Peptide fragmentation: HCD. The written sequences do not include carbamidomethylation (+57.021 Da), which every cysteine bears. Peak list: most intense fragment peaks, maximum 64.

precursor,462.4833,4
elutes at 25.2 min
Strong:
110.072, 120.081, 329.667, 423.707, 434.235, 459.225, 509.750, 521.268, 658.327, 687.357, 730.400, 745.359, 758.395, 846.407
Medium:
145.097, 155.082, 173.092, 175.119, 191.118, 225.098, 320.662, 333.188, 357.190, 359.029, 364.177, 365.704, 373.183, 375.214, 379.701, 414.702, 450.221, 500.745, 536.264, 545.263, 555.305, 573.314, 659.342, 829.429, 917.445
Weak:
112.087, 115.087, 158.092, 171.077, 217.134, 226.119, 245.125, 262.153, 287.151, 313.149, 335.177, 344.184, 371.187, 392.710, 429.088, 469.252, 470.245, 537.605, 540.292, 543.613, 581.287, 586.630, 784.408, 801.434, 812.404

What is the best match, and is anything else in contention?
AFRPTNAATATSHSTASR
Match confidence: 99%
Next best: n/a

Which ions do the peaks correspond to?
175.119  y1
262.153  y2
333.188  y3
434.235  y4
521.268  y5
658.327  y6
329.667  y6++
745.359  y7
373.183  y7++
846.407  y8
423.707  y8++
917.445  y9
459.225  y9++
509.750  y10++
545.263  y11++
543.613  y16+++
375.214  b3
573.314  b5
687.357  b6
344.184  b6++
758.395  b7
379.701  b7++
829.429  b8
158.092  y1-NH3
245.125  y2-NH3
320.662  y6-H2O++
364.177  y7-H2O++
414.702  y8-H2O++
450.221  y9-H2O++
500.745  y10-H2O++
536.264  y11-H2O++
555.305  b5-H2O
335.177  b6-H2O++
371.187  b7-NH3++
812.404  b8-NH3
191.118  a2
730.400  a7
801.434  a8
145.097  int(AT-CO)
155.082  int(AT-H2O)
173.092  int(AT)
225.098  int(SH)
313.149  int(PTN)
469.252  int(RPTN)
110.072  imm. H
112.087  imm. R-NH3
120.081  imm. F

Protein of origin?
Pleckstrin homology domain-containing family A member 1 (PLEKHA1, Q9HB21), residues 312 to 329.

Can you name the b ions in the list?
b3, b5, b6, b7 and b8.

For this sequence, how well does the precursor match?
Taking 462.4843 as the calculated m/z, the error equals -2.2 ppm.

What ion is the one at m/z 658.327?
m/z 658.327 is due to y6, that is, the last 6 residues (HSTASR), charge 1+.